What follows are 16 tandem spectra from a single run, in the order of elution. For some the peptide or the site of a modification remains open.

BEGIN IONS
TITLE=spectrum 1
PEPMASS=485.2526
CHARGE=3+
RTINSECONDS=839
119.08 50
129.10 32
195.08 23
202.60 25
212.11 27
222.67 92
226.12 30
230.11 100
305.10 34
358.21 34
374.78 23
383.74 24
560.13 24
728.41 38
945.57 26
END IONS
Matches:
#1 TQVGNPEGANKPNK (uncertain)
Labelled peaks: y1-H2O 129.10; b2-H2O 212.11; b2 230.11; y3 358.21; y7 728.41

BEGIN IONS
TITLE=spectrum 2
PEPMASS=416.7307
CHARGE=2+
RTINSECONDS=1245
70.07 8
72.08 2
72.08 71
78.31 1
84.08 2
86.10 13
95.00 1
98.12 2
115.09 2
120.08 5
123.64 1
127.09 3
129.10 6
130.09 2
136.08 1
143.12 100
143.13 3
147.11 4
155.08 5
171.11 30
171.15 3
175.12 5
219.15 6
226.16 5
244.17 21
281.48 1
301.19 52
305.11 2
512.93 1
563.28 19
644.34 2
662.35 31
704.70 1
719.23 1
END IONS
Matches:
#1 AVVFDGPK (probable)
Labelled peaks: Imm-P 70.07; Imm-V 72.08; Imm-K-NH3 84.08; Imm-F 120.08; internal GP-CO 127.09; y1-H2O 129.10; y1-NH3 130.09; a2 143.12; y1 147.11; internal GP 155.08; b2 171.11; y2-H2O 226.16; y2 244.17; y3 301.19; y5 563.28; y6-H2O 644.34; y6 662.35

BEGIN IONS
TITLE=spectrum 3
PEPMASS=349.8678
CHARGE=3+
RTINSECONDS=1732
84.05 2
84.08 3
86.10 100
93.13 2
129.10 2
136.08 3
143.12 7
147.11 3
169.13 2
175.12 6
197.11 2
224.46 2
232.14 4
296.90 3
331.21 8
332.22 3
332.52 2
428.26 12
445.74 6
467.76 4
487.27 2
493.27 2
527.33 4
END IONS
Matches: none found

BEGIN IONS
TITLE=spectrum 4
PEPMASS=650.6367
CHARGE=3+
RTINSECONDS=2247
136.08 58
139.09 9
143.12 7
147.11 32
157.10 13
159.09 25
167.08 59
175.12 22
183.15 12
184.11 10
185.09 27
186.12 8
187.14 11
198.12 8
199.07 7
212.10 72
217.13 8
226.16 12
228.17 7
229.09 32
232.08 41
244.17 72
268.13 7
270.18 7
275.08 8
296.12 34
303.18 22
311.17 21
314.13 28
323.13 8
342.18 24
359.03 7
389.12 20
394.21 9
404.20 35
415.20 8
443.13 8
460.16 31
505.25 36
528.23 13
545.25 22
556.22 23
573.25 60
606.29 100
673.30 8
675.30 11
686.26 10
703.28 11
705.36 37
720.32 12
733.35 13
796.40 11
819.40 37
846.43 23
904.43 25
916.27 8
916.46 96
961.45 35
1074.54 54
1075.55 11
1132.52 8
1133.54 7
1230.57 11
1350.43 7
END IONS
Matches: no confident match

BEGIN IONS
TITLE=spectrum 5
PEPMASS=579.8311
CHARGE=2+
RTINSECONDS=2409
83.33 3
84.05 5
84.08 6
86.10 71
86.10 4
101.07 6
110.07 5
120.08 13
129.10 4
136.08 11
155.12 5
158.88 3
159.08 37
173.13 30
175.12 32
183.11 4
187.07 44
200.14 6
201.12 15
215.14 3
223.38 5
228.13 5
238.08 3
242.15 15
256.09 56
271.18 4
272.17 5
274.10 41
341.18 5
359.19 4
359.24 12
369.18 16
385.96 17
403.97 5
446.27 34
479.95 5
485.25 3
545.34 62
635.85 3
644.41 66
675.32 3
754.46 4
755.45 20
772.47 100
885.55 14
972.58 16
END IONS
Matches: no reliable match

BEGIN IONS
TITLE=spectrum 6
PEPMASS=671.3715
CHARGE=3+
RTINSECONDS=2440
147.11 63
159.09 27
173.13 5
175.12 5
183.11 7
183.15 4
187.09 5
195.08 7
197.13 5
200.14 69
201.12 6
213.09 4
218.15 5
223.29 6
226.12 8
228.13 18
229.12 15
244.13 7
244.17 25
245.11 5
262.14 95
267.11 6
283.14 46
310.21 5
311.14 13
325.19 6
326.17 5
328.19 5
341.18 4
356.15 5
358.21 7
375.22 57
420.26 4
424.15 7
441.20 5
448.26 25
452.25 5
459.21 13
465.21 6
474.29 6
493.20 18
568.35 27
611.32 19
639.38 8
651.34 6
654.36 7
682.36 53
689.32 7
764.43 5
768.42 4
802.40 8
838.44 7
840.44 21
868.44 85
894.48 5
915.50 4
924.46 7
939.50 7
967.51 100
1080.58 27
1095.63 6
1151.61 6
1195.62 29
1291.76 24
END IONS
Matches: no reliable match

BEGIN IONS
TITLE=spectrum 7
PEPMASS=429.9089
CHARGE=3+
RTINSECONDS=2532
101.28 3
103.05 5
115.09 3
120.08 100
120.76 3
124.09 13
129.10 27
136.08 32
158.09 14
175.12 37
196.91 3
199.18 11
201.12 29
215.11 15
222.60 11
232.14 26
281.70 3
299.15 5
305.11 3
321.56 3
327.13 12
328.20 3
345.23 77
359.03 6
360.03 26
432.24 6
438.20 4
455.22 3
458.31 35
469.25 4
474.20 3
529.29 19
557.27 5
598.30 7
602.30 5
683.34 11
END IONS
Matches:
#1 DIKPDNFLIGR (probable)
Labelled peaks: Imm-F 120.08; y1-NH3 158.09; y1 175.12; a2 201.12; y2-NH3 215.11; y2 232.14; internal PDN 327.13; y3-NH3 328.20; y3 345.23; internal KPDN 455.22; y4 458.31; b6 683.34

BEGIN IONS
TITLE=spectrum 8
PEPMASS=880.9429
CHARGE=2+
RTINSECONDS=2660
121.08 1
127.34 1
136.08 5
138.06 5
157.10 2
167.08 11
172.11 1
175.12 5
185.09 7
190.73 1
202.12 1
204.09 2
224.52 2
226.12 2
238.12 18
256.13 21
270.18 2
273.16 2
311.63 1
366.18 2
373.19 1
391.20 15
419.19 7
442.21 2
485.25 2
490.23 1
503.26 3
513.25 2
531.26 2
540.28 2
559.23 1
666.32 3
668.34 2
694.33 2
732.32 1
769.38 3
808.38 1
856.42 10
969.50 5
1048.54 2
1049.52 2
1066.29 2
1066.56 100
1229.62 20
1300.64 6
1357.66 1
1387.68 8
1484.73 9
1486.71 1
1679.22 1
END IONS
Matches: no confident match

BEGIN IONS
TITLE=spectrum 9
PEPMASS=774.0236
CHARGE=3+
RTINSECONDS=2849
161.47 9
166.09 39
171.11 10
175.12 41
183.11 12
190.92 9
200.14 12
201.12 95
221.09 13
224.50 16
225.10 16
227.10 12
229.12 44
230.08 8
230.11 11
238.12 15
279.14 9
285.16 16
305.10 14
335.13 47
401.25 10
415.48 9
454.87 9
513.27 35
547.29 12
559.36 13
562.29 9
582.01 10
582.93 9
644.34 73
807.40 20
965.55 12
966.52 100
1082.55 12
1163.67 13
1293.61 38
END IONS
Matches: no reliable match

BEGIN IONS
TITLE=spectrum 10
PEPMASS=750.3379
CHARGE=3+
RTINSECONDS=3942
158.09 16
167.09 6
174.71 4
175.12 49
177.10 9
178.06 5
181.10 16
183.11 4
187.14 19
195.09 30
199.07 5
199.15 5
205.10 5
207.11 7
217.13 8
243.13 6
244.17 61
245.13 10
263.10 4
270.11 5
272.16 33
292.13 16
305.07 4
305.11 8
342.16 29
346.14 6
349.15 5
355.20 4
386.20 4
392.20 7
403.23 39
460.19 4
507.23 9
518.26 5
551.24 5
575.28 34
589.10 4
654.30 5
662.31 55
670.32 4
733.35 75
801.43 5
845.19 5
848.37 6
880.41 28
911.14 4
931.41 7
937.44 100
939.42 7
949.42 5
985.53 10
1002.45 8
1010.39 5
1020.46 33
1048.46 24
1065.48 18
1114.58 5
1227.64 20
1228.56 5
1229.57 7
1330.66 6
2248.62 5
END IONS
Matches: no peptide assigned

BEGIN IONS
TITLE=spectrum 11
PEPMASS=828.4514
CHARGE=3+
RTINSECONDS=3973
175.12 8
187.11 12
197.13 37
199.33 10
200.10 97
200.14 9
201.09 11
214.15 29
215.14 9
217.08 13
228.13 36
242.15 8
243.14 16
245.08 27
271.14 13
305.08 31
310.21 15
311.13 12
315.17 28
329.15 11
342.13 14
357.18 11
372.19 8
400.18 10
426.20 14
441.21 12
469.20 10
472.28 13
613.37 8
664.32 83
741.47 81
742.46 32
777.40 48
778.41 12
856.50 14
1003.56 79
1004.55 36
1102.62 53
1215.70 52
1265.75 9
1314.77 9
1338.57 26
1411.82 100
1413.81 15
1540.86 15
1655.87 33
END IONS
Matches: no peptide assigned

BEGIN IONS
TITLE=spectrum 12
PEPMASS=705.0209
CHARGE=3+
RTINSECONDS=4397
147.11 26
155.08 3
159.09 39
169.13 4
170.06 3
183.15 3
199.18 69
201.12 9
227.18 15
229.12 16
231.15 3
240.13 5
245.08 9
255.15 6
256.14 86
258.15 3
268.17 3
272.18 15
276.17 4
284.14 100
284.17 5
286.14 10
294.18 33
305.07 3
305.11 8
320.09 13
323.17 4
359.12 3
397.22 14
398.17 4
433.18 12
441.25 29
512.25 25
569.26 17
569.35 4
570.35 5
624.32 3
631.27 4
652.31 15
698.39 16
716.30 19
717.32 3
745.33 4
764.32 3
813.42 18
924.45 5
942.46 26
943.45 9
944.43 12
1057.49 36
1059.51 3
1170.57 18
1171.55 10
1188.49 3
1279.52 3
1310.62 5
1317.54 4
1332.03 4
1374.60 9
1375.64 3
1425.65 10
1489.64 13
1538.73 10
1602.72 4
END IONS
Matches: not identified

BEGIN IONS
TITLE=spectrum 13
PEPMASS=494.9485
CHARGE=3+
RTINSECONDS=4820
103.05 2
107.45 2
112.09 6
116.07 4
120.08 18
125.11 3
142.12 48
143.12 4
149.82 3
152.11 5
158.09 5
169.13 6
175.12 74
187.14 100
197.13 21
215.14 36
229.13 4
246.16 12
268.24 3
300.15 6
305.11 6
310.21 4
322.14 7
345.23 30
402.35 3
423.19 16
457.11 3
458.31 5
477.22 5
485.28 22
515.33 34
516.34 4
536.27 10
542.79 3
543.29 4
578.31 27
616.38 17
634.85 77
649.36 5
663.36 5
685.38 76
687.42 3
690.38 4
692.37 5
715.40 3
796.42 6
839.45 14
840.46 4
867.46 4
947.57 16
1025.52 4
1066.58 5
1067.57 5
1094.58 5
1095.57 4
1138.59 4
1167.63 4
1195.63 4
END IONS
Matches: no confident match

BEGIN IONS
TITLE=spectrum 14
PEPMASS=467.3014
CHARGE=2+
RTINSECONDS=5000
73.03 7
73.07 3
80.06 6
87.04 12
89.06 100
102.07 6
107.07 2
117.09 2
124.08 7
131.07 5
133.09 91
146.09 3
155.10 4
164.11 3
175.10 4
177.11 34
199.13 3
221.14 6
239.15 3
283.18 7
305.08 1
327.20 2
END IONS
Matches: no peptide assigned

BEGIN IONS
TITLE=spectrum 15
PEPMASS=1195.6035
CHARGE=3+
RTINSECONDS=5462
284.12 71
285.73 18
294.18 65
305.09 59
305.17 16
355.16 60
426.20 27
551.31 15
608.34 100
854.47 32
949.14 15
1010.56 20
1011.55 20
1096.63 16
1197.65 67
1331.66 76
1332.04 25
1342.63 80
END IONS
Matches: no confident match

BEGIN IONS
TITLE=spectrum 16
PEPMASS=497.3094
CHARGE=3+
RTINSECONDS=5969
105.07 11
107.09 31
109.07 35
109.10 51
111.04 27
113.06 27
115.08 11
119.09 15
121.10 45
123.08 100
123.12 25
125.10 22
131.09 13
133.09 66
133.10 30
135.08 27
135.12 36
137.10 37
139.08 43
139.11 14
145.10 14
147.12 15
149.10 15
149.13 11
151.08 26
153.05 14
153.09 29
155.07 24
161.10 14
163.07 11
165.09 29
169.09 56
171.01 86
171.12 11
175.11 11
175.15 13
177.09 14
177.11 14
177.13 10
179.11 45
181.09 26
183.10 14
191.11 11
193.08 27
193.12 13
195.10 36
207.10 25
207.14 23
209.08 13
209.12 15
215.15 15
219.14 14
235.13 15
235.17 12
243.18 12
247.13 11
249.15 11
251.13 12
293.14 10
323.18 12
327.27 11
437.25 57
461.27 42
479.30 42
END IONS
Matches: unidentified

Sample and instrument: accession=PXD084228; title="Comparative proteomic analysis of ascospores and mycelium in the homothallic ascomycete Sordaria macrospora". Sample organism: Sordaria macrospora. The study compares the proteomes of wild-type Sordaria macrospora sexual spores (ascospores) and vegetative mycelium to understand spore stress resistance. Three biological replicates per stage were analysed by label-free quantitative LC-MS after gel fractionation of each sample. Digest: trypsin. Mass spectrometer: Q Exactive HF. Fragmentation method: HCD.